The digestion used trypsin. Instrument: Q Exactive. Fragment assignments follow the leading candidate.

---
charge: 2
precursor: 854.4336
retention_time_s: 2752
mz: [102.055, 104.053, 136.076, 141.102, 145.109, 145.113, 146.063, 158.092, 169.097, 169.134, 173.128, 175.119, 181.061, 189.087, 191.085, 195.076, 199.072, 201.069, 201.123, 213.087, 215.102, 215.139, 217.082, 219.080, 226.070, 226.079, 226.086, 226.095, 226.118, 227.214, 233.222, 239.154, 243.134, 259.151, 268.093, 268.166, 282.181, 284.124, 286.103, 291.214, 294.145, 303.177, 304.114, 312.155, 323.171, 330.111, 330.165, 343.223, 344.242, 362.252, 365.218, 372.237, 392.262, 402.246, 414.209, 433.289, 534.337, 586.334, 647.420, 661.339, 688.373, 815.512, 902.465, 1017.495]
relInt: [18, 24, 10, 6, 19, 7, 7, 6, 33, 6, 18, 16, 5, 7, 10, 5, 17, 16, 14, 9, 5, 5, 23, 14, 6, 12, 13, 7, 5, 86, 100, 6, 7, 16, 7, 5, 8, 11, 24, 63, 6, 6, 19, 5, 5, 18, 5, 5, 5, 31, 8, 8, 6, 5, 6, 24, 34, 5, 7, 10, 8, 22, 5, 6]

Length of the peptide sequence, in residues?
Length: 15 residues.

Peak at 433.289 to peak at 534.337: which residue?
The residue matching the gap of 101.048 is threonine (T), residue mass 101.048.

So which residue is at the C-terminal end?
Lysine [K].

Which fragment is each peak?
291.21: y(1) +K(itraq4), 362.25: y(2) +A, 433.29: y(3) +A, 534.34: y(4) +T, 647.42: y(5) +I, 815.51: y(7) +PA, 219.08: b(2) +MS, 344.24: y(2)-18, 201.07: b(2)-18, 330.11: b(3)-18, 191.09: a(2), 282.18: internal PAI, 284.12: internal DPA, 286.10: internal SES-18, 304.11: internal SES, 312.16: internal ESL-18, 330.17: internal ESL, 102.06: Imm-E, 104.05: Imm-M, 145.11: tag ion

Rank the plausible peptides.
MSESLETDPAITAAK(itraq4)
Assignment confidence: very strong, 99%

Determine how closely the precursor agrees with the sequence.
Theoretical m/z = 854.4332, thus error = +0.5 ppm.

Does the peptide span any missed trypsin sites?
No site was missed.